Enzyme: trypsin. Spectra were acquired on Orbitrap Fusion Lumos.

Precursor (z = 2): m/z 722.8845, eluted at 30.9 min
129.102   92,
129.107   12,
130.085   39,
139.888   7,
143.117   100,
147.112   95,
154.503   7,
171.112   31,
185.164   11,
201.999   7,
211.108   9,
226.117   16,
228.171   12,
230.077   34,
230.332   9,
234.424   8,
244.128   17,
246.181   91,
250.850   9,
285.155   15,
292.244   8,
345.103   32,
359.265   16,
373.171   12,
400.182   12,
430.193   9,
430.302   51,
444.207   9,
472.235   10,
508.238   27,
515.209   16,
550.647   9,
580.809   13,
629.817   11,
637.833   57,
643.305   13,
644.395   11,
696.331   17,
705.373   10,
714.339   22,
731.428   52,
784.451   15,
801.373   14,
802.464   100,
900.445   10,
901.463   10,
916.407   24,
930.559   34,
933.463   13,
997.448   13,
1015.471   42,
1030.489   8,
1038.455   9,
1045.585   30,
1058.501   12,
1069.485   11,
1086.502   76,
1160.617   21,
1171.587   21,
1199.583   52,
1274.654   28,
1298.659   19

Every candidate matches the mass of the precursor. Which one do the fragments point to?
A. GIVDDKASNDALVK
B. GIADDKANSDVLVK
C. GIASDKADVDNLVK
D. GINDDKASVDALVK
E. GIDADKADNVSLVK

D: GINDDKASVDALVK. b and y ions with a match: 13 for A, 9 for B, 10 for C, 26 for D and 9 for E.

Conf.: high
Explained peaks:
a2 143.12
y8 802.46
y1 147.11
y1-H2O 129.10
y2 246.18
b11 1086.50
y12^2 637.83
b12 1199.58
y7 731.43
y4 430.30
b10 1015.47
y1-NH3 130.09
int ND 230.08
y9 930.56
int NDD 345.10
b2 171.11
y10 1045.59
y12 1274.65
b10^2 508.24
b7 714.34
y11 1160.62
a12 1171.59
b13 1298.66
b7-H2O 696.33
int DK 244.13
y3 359.27
b5 515.21
b3 285.16
y8-H2O 784.45
b8 801.37
y11^2 580.81
b10-H2O 997.45
b6 643.31
y2-H2O 228.17
int ASVD 373.17
b4 400.18
y6 644.40
b11-NH3 1069.49
b9 900.45
int DDKA 430.19